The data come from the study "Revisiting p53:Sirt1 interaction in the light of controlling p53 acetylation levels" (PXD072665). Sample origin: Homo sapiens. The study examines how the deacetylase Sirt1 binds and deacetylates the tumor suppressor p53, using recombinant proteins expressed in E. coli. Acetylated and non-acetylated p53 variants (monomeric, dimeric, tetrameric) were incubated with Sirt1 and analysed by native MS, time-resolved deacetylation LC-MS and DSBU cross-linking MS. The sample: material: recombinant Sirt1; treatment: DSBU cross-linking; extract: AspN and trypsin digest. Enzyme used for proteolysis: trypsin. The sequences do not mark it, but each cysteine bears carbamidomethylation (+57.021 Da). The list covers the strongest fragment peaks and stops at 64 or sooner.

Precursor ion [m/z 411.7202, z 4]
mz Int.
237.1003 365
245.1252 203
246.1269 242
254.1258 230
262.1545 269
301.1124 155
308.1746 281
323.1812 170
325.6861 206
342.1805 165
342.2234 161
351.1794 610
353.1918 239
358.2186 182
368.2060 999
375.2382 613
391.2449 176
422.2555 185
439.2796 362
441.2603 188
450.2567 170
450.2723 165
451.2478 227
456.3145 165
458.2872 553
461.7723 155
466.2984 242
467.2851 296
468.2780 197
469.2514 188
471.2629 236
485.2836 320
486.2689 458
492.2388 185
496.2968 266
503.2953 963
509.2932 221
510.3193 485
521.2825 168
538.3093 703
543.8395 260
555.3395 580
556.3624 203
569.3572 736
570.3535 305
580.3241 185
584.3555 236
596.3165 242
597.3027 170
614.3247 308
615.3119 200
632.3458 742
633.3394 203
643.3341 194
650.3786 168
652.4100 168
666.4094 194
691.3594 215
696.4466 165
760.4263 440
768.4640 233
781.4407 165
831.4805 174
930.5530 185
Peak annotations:
245.13	y2-17
262.15	y2
358.22	y3-17
368.21	internal PNR
375.24	y3
441.26	internal NRVA
485.28	y4-18
486.27	y4-17
503.30	y4
543.84	y9^2+
614.32	y5-18
615.31	y5-17
632.35	y5
666.41	internal PNRVAK
760.43	y6
831.48	y7
930.55	y8
Best hit: CWPNRVAKEQISR (firm)
Modifications: only the fixed ones
Monoisotopic mass: 1642.8362 Da
Error: +9.4 ppm
Cleavages seen: 8 of 12
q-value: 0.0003
Protein: NAD-dependent protein deacetylase sirtuin-1 (SIRT1, Q96EB6)
Position in protein: 623-635
Measured neutral mass: 1642.852 Da